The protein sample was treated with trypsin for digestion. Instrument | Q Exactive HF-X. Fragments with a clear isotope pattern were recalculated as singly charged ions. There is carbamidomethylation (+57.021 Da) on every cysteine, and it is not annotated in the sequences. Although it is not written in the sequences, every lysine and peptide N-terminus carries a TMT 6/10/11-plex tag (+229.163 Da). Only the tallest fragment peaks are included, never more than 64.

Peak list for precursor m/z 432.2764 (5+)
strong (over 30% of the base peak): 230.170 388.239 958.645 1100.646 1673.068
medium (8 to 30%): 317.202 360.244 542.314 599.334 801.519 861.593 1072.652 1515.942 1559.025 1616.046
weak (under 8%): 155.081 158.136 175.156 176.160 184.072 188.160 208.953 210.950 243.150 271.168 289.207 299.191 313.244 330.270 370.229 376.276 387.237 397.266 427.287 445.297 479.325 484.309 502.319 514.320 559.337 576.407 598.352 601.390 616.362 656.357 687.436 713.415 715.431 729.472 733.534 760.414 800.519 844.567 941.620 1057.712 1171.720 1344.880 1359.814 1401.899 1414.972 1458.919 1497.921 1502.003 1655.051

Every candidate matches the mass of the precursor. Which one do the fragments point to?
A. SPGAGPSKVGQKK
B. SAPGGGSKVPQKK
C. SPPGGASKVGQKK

B fits best. The b and y ions that match come to 8 for A, 16 for B and 4 for C.

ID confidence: high, 99%
Ion assignments:
m/z 155.08: int PG
m/z 230.17: whole tag
m/z 289.21: a1
m/z 317.20: b1
m/z 360.24: a2
m/z 370.23: b2-H2O
m/z 376.28: y1
m/z 388.24: b2
m/z 427.29: int SK-H2O
m/z 445.30: int SK
m/z 484.31: int GSK-H2O
m/z 502.32: int GSK
m/z 514.32: a4
m/z 542.31: b4
m/z 559.34: int GGSK
m/z 599.33: b5
m/z 601.39: int GSKV
m/z 656.36: b6
m/z 713.42: int PGGGSK
m/z 733.53: y2
m/z 844.57: y3-NH3
m/z 861.59: y3
m/z 941.62: y4-NH3
m/z 958.65: y4
m/z 1057.71: y5
m/z 1072.65: a8
m/z 1100.65: b8
m/z 1414.97: y6
m/z 1502.00: y7
m/z 1559.03: y8
m/z 1616.05: y9
m/z 1655.05: y10-H2O
m/z 1673.07: y10